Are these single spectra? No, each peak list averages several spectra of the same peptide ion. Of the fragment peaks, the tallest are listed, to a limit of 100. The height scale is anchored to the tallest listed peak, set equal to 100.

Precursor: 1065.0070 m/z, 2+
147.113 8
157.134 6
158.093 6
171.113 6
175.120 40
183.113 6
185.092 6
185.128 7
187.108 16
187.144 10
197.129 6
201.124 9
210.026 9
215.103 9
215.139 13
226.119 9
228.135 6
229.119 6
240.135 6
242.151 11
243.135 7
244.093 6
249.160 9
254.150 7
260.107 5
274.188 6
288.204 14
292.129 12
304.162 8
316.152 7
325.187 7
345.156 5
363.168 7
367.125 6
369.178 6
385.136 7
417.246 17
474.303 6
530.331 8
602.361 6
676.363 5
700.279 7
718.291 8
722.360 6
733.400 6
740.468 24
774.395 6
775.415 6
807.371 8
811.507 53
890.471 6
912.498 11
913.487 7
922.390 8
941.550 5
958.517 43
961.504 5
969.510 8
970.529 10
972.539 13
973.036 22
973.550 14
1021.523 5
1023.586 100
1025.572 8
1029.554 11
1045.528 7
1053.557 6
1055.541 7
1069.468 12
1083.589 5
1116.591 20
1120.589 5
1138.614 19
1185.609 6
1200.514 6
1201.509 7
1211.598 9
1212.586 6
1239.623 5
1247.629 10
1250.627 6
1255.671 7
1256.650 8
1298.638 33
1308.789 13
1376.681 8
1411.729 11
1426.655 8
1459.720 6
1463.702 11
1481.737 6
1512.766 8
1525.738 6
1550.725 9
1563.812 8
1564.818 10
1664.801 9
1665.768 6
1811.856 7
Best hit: DVTT[+27.9949]GDTLC[+57.0215]DPDAPIILER [moderate, 70%]; or DVTTGDT[+27.9949]LC[+57.0215]DPDAPIILER [very low, 20%]; or DVT[+27.9949]TGDTLC[+57.0215]DPDAPIILER [very low, 5%]
Localization is not certain.
Protein match: Elongation factor G (fusA, P0A6M8); Position in protein: 390-408; Protein's organism: Escherichia coli
Fragment matches for the leading candidate:
158.093 y1-NH3
175.120 y1
187.108 a2
215.103 b2
304.162 y2
316.152 b3
417.246 y3
530.331 y4
700.279 b7-H2O
718.291 b7
740.468 y6
811.507 y7
1023.586 y9
1138.614 y10
1298.638 y11
1411.729 y12
1512.766 y13

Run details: Sample from Escherichia coli. For these spectra the fragmentation method was HCD.